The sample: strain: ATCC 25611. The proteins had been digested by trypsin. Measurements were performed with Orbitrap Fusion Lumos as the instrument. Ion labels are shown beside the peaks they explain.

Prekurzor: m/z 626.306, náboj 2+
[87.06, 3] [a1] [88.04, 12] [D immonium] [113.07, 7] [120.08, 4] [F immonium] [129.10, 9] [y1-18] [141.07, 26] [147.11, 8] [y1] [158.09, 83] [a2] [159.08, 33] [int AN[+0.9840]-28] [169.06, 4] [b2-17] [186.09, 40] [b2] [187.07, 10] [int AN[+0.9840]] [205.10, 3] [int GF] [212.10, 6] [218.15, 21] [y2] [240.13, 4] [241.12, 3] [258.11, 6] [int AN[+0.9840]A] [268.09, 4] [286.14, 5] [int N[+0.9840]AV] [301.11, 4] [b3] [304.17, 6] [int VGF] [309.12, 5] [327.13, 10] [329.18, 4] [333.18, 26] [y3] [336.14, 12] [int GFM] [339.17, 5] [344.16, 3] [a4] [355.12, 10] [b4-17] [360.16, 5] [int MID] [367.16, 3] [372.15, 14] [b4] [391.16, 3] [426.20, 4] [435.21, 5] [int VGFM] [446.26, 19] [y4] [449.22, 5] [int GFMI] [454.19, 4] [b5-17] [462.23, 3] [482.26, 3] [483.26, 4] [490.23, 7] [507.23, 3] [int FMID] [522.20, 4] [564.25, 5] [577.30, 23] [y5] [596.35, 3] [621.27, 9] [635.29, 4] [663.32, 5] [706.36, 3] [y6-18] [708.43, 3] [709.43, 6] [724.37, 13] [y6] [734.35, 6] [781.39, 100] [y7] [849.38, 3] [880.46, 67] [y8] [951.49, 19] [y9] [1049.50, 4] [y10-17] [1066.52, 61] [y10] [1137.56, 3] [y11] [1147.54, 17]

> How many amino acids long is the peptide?
12 residues.

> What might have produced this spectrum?
1. NAN[+0.9840]AVGFMIDAK - 99%

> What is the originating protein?
Peptidase (CTM50_07805, A0A246EVP6), residues 567 to 578 (not unique: other genes encoding it, 12).

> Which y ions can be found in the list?
y1, y2, y3, y4, y5, y6, y7, y8, y9, y10 and y11.